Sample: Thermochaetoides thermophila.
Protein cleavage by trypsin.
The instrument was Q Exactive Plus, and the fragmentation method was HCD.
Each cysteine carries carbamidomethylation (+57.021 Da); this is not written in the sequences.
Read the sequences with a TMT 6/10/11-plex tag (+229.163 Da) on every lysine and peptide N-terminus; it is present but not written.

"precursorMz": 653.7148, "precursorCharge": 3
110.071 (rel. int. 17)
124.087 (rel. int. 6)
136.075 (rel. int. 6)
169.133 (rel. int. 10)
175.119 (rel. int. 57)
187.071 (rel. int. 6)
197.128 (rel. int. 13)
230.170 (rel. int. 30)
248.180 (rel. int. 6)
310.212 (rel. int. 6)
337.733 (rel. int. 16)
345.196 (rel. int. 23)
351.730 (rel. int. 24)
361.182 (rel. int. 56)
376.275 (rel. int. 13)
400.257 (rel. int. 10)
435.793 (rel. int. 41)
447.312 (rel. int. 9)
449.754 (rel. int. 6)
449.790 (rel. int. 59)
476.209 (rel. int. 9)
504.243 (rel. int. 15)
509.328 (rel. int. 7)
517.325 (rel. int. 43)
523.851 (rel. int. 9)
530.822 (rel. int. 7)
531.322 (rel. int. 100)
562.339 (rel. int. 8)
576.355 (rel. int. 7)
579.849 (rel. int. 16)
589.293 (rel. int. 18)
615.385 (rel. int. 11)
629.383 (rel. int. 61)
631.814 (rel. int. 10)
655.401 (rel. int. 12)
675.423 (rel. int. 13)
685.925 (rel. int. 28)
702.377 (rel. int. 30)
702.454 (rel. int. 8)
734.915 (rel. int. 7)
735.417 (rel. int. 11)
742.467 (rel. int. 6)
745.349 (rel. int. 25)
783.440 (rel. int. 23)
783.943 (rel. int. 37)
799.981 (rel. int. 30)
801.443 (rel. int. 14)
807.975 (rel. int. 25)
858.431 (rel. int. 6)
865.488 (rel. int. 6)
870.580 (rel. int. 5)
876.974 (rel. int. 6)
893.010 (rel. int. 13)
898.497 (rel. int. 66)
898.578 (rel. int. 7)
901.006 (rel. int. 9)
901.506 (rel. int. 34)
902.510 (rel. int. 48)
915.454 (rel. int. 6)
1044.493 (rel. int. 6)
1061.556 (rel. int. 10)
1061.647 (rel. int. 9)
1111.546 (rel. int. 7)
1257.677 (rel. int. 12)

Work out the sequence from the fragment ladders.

Since the precursor at m/z 653.7148 has charge 3+, its neutral mass is 1958.123 Da.

y ladder, read from the C-terminal end, beginning with water plus a proton (19.018):
y1 175.119: +156.101 = R
y 361.182: +186.063 = a gap consistent with W, or A + D, or E + G
y 476.209: +115.027 = D
y 589.293: +113.084 = L/I
y 702.377: +113.084 = L/I
y 801.443: +99.066 = V
y 898.497: +97.054 = P
y 1061.556: +163.059 = Y
y 1257.677: +196.121 = a gap consistent with P + V
What remains between the final y ion and the whole peptide (MH+)? 701.45 = a gap consistent with D + K(+229.16), after taking off the terminal +229.16

Here is the b series, read from the N-terminus and starting from a proton (1.007):
b1 345.196: +344.189 = D with the terminal +229.16
b2 702.454: +357.258 = K(+229.16)
b4 898.578: +196.124 = a gap consistent with P + V
b5 1061.647: +163.069 = Y

That gives DK<gap 196.124>YPVLLD<gap 186.063>R; these steps do not settle the rest. I and L are not distinguished.

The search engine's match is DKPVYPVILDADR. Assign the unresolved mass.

PV accounts for the 196.124 gap (calc. 196.121).
AD accounts for the 186.063 gap (calc. 186.064).
Total: 1958.124 Da calculated, 1958.123 Da from the precursor.

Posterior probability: 99%
Identified fragments: 136.08 immonium Y | 169.13 int(PV-CO) | 175.12 y1 | 187.07 int(DA) | 197.13 int(PV) | 230.17 tag ion | 310.21 int(PVI) | 345.20 b1 | 351.73 b2++ | 361.18 y3 | 400.26 b3++ | 449.75 y8++ | 449.79 b4++ | 476.21 y4 | 531.32 b5++ | 579.85 b6++ | 589.29 y5 | 629.38 b7++ | 685.93 b8++ | 702.38 y6 | 702.45 b2 | 742.47 b9++ | 783.44 y7-H2O | 799.98 b10++ | 801.44 y7 | 807.98 y12++ | 870.58 a4 | 893.01 b12++ | 898.50 y8 | 898.58 b4 | 1061.56 y9 | 1061.65 b5 | 1257.68 y11
Further peaks fit a co-eluting peptide: NCPSGLGEPCFDKLEAK (4+, m/z 653.10): 376.28 y1 | 447.31 y2 | 504.24 b2 | 576.36 y3 | 745.35 b5 | 858.43 b6 | 915.45 b7 | 1044.49 b8